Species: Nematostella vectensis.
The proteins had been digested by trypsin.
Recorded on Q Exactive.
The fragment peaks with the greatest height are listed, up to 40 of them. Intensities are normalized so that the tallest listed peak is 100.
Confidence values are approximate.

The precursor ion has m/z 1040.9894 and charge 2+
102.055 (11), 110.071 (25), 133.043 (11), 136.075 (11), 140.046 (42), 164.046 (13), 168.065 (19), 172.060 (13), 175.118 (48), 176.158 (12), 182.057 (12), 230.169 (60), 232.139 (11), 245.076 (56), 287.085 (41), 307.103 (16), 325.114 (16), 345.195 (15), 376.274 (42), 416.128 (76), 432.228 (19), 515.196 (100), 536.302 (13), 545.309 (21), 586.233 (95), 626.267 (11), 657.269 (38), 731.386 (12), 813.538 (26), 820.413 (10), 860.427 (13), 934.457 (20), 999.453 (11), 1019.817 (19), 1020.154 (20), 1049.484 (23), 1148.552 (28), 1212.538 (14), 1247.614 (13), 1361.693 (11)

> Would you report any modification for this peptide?
Yes. Modification list: acetylation on the N-terminus, oxidation on M15, carbamidomethylation on C16 and a TMT 6/10/11-plex tag on K17.

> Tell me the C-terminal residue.
Lysine, i.e. K.

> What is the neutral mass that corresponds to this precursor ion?
2079.964 Da; that is (m/z − 1.00728) times 2.

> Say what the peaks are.
376.27 y_1
536.30 y_2
1212.54 y_9
172.06 b_1
287.09 b_2
416.13 b_3
515.20 b_4
586.23 b_5
657.27 b_6
820.41 y_6-CH4SO
934.46 y_7-CH4SO
1049.48 y_8-CH4SO
1148.55 y_9-CH4SO
1247.61 y_10-CH4SO
245.08 internal DE
102.06 Imm-E
133.04 Imm-C(cam)
230.17 whole tag

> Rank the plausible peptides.
[+42.0106]-EDEVAALVVDNGSGM[+15.9949]C[+57.0215]K[+229.1629]
Confidence in the match: 0.99

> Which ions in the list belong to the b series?
b1, b2, b3, b4, b5 and b6.

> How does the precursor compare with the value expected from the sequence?
The theoretical m/z is 1040.9901, which gives an error of -0.6 ppm.

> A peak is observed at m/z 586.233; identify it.
It is b_5 at m/z 586.233: the first 5 residues (EDEVA), charge 1+.

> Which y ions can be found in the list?
y1, y2 and y9.